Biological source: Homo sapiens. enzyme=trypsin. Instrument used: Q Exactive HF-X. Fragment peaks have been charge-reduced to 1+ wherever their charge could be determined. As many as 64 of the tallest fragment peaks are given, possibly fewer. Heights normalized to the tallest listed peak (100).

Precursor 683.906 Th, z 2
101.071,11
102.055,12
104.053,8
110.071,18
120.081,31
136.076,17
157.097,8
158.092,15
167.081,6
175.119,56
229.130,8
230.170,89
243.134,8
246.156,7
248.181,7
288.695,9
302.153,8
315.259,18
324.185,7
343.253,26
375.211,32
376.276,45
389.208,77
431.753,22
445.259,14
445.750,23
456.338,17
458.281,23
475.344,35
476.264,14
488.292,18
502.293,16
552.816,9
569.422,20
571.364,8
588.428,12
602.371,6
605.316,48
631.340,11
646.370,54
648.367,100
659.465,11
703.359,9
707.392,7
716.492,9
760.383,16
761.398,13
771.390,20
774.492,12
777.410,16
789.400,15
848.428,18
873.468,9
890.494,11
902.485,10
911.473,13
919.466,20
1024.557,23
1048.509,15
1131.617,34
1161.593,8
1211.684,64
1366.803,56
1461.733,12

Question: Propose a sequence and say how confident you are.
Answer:
- (+229.16)-IILFSNQFR [99%]

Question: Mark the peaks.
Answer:
230.17,tag ion
175.12,y1
1366.80,prec
120.08,Imm-F
343.25,b1
1024.56,y8
569.42,b3
315.26,a1
456.34,b2
158.09,y1-NH3
911.47,y7
101.07,Imm-Q
716.49,b4

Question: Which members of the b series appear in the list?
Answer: b1, b2, b3 and b4.

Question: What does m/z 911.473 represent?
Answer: The ion at m/z 911.473 is y7, corresponding to the last 7 residues (LFSNQFR), charge 1+.

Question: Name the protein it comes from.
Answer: Calcium-binding protein 39-like (CAB39L, Q9H9S4), residues 158 to 166.